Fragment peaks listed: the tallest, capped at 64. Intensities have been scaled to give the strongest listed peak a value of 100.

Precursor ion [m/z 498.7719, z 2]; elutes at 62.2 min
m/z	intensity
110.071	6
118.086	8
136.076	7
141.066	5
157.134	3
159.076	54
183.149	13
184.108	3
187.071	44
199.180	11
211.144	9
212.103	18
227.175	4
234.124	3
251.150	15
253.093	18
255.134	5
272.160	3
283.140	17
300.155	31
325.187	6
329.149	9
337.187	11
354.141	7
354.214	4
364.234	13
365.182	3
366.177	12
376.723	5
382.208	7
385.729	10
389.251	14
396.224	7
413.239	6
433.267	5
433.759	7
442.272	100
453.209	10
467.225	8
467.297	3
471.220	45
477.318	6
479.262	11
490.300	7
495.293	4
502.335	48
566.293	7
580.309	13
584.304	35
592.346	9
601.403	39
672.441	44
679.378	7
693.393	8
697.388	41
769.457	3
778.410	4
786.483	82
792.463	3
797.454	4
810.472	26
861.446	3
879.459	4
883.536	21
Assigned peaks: 110.071 [imm. H] | 118.086 [y1] | 159.076 [a2] | 187.071 [b2] | 272.160 [a3] | 300.155 [b3] | 354.141 [internal HDT] | 364.234 [internal LIH] | 366.177 [internal IHD] | 413.239 [b4] | 453.209 [y4-H2O] | 467.225 [internal IHDT] | 471.220 [y4] | 477.318 [internal LLIH] | 479.262 [internal LIHD] | 566.293 [y5-H2O] | 584.304 [y5] | 679.378 [y6-H2O] | 697.388 [y6] | 778.410 [b7] | 792.463 [y7-H2O] | 810.472 [y7] | 861.446 [b8-H2O] | 879.459 [b8]
Rank 1: DALLIHDTV
Confidence: 0.99
Modified residues: none; Monoisotopic mass: 995.5288 Da; Precursor error: +0.5 ppm; Explained intensity: 40%; Organism: Homo sapiens; Neutral mass: 995.529 Da
Looks chimeric with: LPNAVITRI, charge 2, m/z 498.81; its peaks: 211.144 [b2] | 325.187 [b3] | 389.251 [y3] | 396.224 [b4] | 495.293 [b5] | 502.335 [y4] | 601.403 [y5] | 672.441 [y6] | 786.483 [y7] | 883.536 [y8]

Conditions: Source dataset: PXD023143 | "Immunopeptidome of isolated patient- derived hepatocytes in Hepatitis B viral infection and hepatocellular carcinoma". The biological source of the sample is Homo sapiens. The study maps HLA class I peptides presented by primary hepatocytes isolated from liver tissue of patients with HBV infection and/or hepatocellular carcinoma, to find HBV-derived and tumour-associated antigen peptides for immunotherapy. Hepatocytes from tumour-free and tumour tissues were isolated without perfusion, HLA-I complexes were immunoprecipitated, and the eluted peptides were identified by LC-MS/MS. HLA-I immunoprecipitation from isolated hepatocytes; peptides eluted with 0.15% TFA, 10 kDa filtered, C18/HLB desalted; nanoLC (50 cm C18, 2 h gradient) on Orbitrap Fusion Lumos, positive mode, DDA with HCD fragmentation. Conditions of this sample: extract: HLA-I bound peptides (immunoprecipitation). Peptides analyzed as is, no protease digest. Fragmentation was carried out by HCD, with Orbitrap Fusion Lumos as the instrument.